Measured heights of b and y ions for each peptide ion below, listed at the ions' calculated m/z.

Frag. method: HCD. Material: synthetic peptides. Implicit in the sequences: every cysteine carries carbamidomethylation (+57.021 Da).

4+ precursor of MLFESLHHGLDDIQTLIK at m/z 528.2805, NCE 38
[147.113]=0.977 <y1>
[187.144]=0.471 <y3^2>
[245.132]=1.000 <b2>
[260.197]=0.931 <y2>
[301.697]=0.011 <y5^2>
[373.281]=0.310 <y3>
[392.200]=0.184 <b3>
[474.329]=0.965 <y4>
[521.243]=0.046 <b4>
[526.753]=0.057 <b9^2>
[602.387]=0.632 <y5>
[608.275]=0.034 <b5>
[626.848]=0.046 <y11^2>
[640.808]=0.080 <b11^2>
[695.378]=0.034 <y12^2>
[698.322]=0.517 <b12^2>
[715.471]=0.069 <y6>
[795.436]=0.034 <y14^2>
[830.498]=0.057 <y7>
[858.418]=0.046 <b7>
[859.957]=0.034 <y15^2>
[945.525]=0.034 <y8>
[995.477]=0.034 <b8>
[1252.690]=0.046 <y11>
[1395.636]=0.069 <b12>

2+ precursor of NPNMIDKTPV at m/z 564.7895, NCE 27
[212.103]=0.160 <b2>
[215.139]=1.000 <y2>
[316.187]=0.080 <y3>
[326.146]=0.060 <b3>
[444.282]=0.030 <y4>
[457.186]=0.080 <b4>
[457.724]=0.020 <b8^2>
[459.242]=0.020 <y8^2>
[506.250]=0.050 <b9^2>
[507.768]=0.360 <y9^2>
[559.309]=0.140 <y5>
[570.270]=0.050 <b5>
[672.393]=0.150 <y6>
[685.297]=0.030 <b6>
[803.433]=0.100 <y7>
[813.392]=0.080 <b7>
[914.440]=0.490 <b8>
[917.476]=0.060 <y8>

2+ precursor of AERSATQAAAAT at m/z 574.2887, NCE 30
[191.103]=0.890 <y2>
[201.087]=0.090 <b2>
[262.140]=0.160 <y3>
[333.177]=0.050 <y4>
[357.188]=0.050 <b3>
[372.685]=0.290 <b7^2>
[408.204]=0.960 <b8^2>
[443.723]=0.850 <b9^2>
[444.220]=0.330 <b4>
[479.241]=0.210 <b10^2>
[515.257]=0.090 <b5>
[616.305]=0.080 <b6>
[744.363]=0.250 <b7>
[815.401]=0.540 <b8>
[886.438]=0.930 <b9>
[957.475]=1.000 <b10>

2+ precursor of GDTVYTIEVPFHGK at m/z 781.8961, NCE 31
[147.113]=0.060 <y1>
[173.056]=0.030 <b2>
[204.134]=0.100 <y2>
[274.103]=0.520 <b3>
[341.193]=0.260 <y3>
[373.172]=0.190 <b4>
[463.758]=0.020 <y8^2>
[488.262]=0.040 <y4>
[536.235]=0.060 <b5>
[585.314]=1.000 <y5>
[595.814]=0.060 <y10^2>
[637.283]=0.050 <b6>
[684.383]=0.250 <y6>
[750.367]=0.020 <b7>
[813.425]=0.320 <y7>
[879.409]=0.020 <b8>
[926.509]=0.300 <y8>
[1027.557]=0.540 <y9>
[1190.620]=0.470 <y10>
[1289.689]=0.020 <y11>
[1359.658]=0.020 <b12>

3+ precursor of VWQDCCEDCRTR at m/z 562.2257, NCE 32
[175.119]=0.030 <y1>
[276.167]=0.010 <y2>
[286.155]=0.130 <b2>
[296.653]=0.080 <y4^2>
[354.166]=0.020 <y5^2>
[418.688]=0.020 <y6^2>
[498.703]=0.030 <y7^2>
[578.718]=0.330 <y8^2>
[592.298]=0.090 <y4>
[636.232]=0.390 <y9^2>
[700.261]=1.000 <y10^2>
[793.301]=0.400 <y11^2>

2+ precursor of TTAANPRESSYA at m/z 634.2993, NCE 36
[203.103]=0.270 <b2>
[253.118]=0.140 <y2>
[274.140]=0.150 <b3>
[345.177]=0.050 <b4>
[459.220]=0.020 <b5>
[712.326]=0.060 <y6>
[809.379]=0.960 <y7>
[841.416]=0.020 <b8>
[923.422]=0.580 <y8>
[928.448]=0.040 <b9>
[994.459]=0.700 <y9>
[1015.480]=0.190 <b10>
[1065.496]=1.000 <y10>
[1166.544]=0.050 <y11>
[1178.544]=0.010 <b11>

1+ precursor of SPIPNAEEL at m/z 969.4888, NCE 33
[132.102]=0.030 <y1>
[185.092]=0.180 <b2>
[261.145]=0.060 <y2>
[298.176]=0.130 <b3>
[395.229]=0.040 <b4>
[461.224]=0.040 <y4>
[509.272]=0.040 <b5>
[580.309]=0.090 <b6>
[672.320]=1.000 <y6>
[709.352]=0.050 <b7>
[785.404]=0.050 <y7>
[838.394]=0.040 <b8>

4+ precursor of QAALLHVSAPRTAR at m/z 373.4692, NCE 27
[175.119]=0.040 <y1>
[300.682]=0.020 <y5^2>
[332.190]=0.630 <y9^3>
[336.201]=0.030 <y6^2>
[347.204]=0.020 <y3>
[369.884]=0.340 <y10^3>
[379.717]=0.510 <y7^2>
[407.579]=0.180 <y11^3>
[429.251]=1.000 <y8^2>
[431.258]=0.290 <y12^3>
[454.937]=0.050 <y13^3>
[497.781]=0.720 <y9^2>
[554.323]=0.370 <y10^2>
[610.865]=0.060 <y11^2>
[758.427]=0.020 <y7>

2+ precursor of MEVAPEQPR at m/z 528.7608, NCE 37
[175.119]=0.040 <y1>
[261.090]=1.000 <b2>
[272.172]=0.130 <y2>
[313.666]=0.260 <y5^2>
[349.185]=0.020 <y6^2>
[360.159]=0.210 <b3>
[400.230]=0.180 <y3>
[431.196]=0.010 <b4>
[529.273]=0.090 <y4>
[626.326]=0.920 <y5>
[697.363]=0.520 <y6>
[796.431]=0.470 <y7>
[925.474]=0.110 <y8>